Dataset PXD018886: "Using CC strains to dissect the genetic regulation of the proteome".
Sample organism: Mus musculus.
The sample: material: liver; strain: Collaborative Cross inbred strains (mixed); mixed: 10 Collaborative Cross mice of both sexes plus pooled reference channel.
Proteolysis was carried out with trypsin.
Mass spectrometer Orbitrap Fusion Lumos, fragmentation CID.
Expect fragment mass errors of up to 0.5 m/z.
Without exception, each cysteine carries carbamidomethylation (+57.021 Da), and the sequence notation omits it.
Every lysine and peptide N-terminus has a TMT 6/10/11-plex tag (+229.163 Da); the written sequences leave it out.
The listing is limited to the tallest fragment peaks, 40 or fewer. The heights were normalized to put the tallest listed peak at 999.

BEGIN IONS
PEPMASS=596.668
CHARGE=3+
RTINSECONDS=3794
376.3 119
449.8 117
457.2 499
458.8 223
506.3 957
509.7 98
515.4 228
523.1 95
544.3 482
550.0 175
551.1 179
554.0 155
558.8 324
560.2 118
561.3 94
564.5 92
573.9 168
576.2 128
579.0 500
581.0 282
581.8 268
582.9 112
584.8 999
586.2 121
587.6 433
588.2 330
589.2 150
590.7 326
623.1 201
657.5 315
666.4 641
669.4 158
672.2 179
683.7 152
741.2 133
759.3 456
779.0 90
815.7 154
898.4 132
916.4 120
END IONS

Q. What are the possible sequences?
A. LVMLETLSQSPQGR 0.99

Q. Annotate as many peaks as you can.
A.
- 506.3: b7-H2O²⁺
- 666.4: b10²⁺
- 457.2: y4
- 544.3: y5
- 759.3: y7
- 590.7: prec-H2O³⁺
- 558.8: b8²⁺
- 657.5: b10-H2O²⁺
- 515.4: b7²⁺
- 623.1: b9²⁺
- 672.2: y6
- 550.0: b8-H2O²⁺
- 916.4: b6
- 779.0: b12²⁺